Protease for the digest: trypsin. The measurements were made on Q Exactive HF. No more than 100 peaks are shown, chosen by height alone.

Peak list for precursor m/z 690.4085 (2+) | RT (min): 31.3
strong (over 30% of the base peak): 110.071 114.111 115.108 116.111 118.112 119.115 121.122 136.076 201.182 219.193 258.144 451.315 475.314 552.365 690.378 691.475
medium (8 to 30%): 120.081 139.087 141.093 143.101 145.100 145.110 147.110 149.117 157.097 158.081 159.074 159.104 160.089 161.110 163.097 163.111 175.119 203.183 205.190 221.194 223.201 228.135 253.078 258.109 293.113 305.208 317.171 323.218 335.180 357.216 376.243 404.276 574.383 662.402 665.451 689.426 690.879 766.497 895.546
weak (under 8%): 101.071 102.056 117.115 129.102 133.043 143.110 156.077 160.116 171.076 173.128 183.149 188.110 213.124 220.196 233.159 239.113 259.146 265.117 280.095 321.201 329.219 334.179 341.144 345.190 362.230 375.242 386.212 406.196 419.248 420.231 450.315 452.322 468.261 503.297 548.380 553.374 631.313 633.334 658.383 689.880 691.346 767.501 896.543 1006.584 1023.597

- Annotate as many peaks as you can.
  y1 +K(itraq8) at 451.315, y2 +T at 552.365, y3 +I at 665.451, y4 +T at 766.497, y5 +E at 895.546, y6 +Q at 1023.597, b3 +SGL at 258.144, b4 +V at 357.216, y6-H2O++ at 503.297, a4 at 329.219, imm. Q at 101.071, imm. E at 102.056, reporter at 114.111, reporter at 115.108, reporter at 116.111, reporter at 117.115, reporter at 118.112, reporter at 119.115, reporter at 121.122, b3 isotope at 259.146, y1 isotope at 452.322, y4 isotope at 767.501, y5 isotope at 896.543

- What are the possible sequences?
  SGLVQETITK(itraq8)
Reliability: secure

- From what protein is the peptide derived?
  Uncharacterized protein (C7M84_016195, A0A423SNP5), residues 83 to 92.

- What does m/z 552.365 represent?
  The identity of the m/z 552.365 peak is y2: the last 2 residues (TK), charge 1+.

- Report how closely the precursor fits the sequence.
  The theoretical value, m/z 690.4060, yields a relative error of +3.6 ppm.

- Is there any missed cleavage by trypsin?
  There are none.